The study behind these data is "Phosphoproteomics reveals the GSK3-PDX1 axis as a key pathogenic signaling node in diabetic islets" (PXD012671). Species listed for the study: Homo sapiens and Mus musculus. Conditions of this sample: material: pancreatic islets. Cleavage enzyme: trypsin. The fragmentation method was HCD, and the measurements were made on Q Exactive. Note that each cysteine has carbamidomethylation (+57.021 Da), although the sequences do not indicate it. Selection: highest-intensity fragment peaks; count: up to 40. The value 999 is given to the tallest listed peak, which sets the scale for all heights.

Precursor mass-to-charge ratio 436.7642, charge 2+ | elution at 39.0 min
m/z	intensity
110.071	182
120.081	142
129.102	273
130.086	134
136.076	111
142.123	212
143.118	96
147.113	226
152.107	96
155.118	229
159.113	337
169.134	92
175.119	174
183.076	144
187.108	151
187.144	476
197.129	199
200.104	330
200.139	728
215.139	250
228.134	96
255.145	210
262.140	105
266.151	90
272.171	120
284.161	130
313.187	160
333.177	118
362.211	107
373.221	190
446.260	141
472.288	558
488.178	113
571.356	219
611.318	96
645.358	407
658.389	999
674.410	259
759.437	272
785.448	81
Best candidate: LTSVVTPR
Estimated confidence: 90%
Lower-ranked matches: none in contention
Modifications: none
Calculated mass: 871.5127 Da
Mass error: +1.3 ppm
Bonds covered: 7 of 7
Measured neutral mass: 871.514 Da
Order taken from the database: none
Explained peaks: 658.389: y6; 472.288: y4; 187.144: a2; 159.113: internal SV-CO; 759.437: y7; 215.139: b2; 571.356: y5; 255.145: y2-NH3; 197.129: b2-H2O; 373.221: y3; 175.119: y1; 187.108: internal SV; 284.161: b3-H2O; 272.171: y2; 228.134: y4-NH3^2+